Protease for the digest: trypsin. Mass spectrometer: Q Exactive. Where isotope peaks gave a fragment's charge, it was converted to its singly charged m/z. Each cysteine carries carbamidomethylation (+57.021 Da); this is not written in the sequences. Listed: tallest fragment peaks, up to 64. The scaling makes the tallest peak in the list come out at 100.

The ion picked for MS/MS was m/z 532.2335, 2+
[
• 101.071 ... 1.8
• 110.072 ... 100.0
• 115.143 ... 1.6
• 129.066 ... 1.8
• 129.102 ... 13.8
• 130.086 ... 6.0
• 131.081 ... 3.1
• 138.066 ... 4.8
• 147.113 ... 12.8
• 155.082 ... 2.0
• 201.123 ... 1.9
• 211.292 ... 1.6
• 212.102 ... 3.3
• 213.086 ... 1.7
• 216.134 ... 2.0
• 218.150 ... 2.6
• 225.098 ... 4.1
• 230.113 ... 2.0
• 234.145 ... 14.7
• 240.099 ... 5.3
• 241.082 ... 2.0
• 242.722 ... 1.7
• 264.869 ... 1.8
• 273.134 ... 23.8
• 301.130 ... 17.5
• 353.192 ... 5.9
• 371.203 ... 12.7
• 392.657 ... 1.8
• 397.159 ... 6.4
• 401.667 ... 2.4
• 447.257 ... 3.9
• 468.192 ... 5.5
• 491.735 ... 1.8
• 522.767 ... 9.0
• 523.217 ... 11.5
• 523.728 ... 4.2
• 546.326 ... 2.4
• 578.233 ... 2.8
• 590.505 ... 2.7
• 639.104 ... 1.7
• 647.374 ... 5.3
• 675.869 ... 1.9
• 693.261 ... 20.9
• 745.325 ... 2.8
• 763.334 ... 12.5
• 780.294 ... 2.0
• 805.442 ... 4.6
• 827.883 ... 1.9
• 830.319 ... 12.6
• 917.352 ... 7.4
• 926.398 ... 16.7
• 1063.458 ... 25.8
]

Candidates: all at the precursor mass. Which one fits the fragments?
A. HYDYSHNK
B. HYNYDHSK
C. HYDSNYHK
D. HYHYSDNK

B (HYNYDHSK).

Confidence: confident, 99%
Ions assigned:
y1 +K 147.113
y2 +S 234.145
y3 +H 371.203
y6 +NYD 763.334
y7 +Y 926.398
b2 +HY 301.130
b4 +NY 578.233
b5 +D 693.261
b6 +H 830.319
b7 +S 917.352
y1-H2O 129.102
y1-NH3 130.086
y2-H2O 216.134
y3-H2O 353.192
y6-H2O 745.325
b3-H2O 397.159
a2 273.134
precursor 1063.458
int(HS) 225.098
H immonium 110.072